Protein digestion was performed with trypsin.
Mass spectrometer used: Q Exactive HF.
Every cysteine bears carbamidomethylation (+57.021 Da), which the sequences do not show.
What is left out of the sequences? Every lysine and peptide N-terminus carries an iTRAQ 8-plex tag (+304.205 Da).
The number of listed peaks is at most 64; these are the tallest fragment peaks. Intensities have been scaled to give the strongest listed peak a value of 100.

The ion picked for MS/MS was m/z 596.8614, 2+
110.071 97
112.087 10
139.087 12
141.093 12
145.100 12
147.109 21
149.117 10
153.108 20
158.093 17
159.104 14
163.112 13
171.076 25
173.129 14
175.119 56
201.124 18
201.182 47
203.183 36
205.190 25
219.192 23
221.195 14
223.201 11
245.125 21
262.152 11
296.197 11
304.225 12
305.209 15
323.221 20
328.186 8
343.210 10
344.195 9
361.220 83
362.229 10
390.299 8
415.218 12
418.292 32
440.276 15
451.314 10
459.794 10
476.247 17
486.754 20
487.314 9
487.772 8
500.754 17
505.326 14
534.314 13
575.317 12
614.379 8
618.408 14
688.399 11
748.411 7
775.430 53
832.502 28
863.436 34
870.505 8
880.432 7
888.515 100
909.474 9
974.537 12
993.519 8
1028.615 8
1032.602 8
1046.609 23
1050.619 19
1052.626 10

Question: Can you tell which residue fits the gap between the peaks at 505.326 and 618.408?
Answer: Delta = 113.082; match: leucine or isoleucine (L/I) (residue mass 113.084).

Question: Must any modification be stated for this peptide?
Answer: Negative.

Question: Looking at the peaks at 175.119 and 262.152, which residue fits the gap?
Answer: Delta = 87.033; match: serine (S) (residue mass 87.032).

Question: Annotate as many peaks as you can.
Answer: 175.119 -> y1, 262.152 -> y2, 361.220 -> y3, 476.247 -> y4, 575.317 -> y5, 688.399 -> y6, 775.430 -> y7, 418.292 -> b1, 505.326 -> b2, 618.408 -> b3, 832.502 -> b5, 158.093 -> y1-NH3, 245.125 -> y2-NH3, 343.210 -> y3-H2O, 344.195 -> y3-NH3, 487.314 -> b2-H2O, 390.299 -> a1, 328.186 -> internal-LVD, 415.218 -> internal-SLVD, 112.087 -> immonium R-NH3

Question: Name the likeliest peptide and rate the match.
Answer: LSLVDVSR
Conf.: 99%
Other contenders: none

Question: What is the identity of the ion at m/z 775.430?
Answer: Assignment for m/z 775.430: y7, i.e. the last 7 residues (SLVDVSR), charge 1+.

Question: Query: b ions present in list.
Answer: b1, b2, b3 and b5.

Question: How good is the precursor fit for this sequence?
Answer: -4.0 ppm, based on a calculated m/z of 596.8638.

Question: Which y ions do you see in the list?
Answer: y1, y2, y3, y4, y5, y6 and y7.